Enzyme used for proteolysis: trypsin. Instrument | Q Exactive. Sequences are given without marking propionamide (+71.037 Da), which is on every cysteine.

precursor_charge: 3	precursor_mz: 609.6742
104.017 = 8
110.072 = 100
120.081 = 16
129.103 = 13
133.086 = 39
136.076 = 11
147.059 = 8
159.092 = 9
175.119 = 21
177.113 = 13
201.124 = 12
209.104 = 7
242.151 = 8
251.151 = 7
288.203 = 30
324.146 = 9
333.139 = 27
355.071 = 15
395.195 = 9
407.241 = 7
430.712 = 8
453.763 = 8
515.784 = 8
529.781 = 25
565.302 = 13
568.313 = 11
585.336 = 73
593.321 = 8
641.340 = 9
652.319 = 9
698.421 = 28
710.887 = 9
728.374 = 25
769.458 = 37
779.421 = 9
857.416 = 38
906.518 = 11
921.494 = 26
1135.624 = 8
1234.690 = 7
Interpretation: GVIHWVSAAHALPAEIR
Confidence: near certain, 99%
Monoisotopic mass: 1825.9951 Da
Mass error: +3.1 ppm
Fragment annotation:
110.072 → immonium H
129.103 → a2
159.092 → immonium W
175.119 → y1
209.104 → internal-AH
251.151 → internal-IH
288.203 → y2
324.146 → internal-HW
407.241 → b4
453.763 → y8²⁺
529.781 → b10²⁺
565.302 → b11²⁺
568.313 → y11²⁺
585.336 → y5
593.321 → b5
698.421 → y6
710.887 → y13²⁺
769.458 → y7
779.421 → b7
906.518 → y8
921.494 → b9
1135.624 → y11
1234.690 → y12